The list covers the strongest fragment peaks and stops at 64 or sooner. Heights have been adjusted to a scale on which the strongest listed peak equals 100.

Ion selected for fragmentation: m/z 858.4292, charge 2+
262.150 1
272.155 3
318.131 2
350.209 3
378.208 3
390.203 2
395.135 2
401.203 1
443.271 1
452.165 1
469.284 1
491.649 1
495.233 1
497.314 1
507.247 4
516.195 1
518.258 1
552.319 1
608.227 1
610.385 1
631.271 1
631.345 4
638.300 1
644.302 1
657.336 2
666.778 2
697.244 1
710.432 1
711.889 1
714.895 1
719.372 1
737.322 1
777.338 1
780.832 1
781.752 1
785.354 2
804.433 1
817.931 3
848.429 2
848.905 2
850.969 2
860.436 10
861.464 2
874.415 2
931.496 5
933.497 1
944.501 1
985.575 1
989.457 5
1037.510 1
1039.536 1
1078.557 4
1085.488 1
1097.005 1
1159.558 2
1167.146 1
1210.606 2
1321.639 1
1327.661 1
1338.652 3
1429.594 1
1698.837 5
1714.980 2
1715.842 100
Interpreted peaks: 262.15: y2 | 390.20: y3 | 631.35: y5 | 931.50: y8 | 1078.56: y9 | 1338.65: y11 | 378.21: b2 | 507.25: b3 | 785.35: b5 | 1085.49: b8 | 1321.64: y11-NH3 | 350.21: a2 | 1715.84: prec
Candidate: K(+86.04)YEMFAQTLQQSR
Conf.: fairly confident
Modifications: hydroxyisobutyrylation on K1; Elemental formula: C75H118N20O24S; Calculated monoisotopic mass: 1714.8349 Da; Intensity explained: 60%; Cleavages seen: 7 of 12; Protein match: Transitional endoplasmic reticulum ATPase (Vcp, Q01853); Location: 754-766; Species: Mus musculus; Order not fixed by the main ion series: K1-Y2, A6-T8, L9-Q10, S12-R13

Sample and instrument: Biological source: Mus musculus. The sample: material: kidney. Proteolytic enzyme: trypsin. These spectra were measured on timsTOF Pro. The software merged each recognised isotope cluster into one peak at charge 1.